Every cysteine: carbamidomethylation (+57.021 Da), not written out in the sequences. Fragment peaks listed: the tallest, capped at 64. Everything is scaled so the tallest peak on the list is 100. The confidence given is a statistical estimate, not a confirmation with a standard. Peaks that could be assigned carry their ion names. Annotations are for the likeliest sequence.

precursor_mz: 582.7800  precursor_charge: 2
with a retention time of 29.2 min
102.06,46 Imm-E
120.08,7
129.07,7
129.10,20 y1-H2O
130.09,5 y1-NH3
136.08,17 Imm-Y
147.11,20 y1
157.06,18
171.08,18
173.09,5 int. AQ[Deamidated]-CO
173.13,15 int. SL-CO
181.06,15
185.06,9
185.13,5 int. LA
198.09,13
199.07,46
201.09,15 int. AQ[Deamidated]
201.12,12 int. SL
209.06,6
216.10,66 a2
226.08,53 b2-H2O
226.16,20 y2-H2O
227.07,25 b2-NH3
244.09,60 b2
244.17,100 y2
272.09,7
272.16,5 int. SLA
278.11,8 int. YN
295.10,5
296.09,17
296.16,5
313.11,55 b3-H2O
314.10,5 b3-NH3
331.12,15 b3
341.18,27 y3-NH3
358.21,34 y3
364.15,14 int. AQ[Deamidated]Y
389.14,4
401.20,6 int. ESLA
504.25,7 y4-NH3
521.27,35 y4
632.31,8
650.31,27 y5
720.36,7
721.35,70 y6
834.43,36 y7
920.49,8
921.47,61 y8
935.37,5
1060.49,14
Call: NESLAQ[Deamidated]YNPK, probability 0.99
Theoretical neutral mass: 1163.5459 Da | Share of listed intensity explained: 80% | Measured neutral mass: 1163.545 Da | Order not fixed by the main ion series: N1-E2

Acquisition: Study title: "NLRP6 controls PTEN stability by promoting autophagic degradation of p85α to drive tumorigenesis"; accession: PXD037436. The sample was taken from Homo sapiens. Experimental condition: treatment: Flag-p85α plasmid transfection; extract: anti-Flag immunoprecipitation, SDS-PAGE in-gel digest. Digestion enzyme: trypsin. Recorded with HCD fragmentation (instrument: Q Exactive).